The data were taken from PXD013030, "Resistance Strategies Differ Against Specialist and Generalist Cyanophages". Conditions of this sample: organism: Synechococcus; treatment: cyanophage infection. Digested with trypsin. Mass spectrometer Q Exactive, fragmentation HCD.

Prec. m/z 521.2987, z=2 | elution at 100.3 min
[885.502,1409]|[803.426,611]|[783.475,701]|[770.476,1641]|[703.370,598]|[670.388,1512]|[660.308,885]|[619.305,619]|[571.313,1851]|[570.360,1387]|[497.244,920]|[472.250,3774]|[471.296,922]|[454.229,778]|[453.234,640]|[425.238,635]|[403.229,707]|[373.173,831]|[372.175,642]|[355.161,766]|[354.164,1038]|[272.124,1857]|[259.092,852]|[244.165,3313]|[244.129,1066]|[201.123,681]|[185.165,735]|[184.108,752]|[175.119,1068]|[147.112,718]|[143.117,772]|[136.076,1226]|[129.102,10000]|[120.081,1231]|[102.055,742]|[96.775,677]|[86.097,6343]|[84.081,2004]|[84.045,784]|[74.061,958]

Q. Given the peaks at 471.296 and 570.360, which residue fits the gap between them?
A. The two peaks differ by 99.064; this matches valine (V), residue mass 99.068.

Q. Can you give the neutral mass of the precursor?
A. The value is 1040.583 Da, the product of (m/z − 1.00728) and 2.

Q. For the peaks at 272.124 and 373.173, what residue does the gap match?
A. The separation is 101.049, consistent with threonine (T) at residue mass 101.048.

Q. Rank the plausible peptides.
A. [+57.0215]-VDTVVGAVPK (highly likely)

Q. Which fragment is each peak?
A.
ion	m/z
Imm-T	74.06
Imm-K-NH3	84.08
a1	129.10
y1	147.11
internal TV	201.12
a2	244.13
y2	244.17
b2	272.12
b3-H2O	355.16
b3	373.17
b4-H2O	454.23
y5	471.30
y6	570.36
b5	571.31
y8	770.48
y9	885.50

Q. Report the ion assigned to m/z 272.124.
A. m/z 272.124, ion b2, the first 2 residues (VD), charge 1+.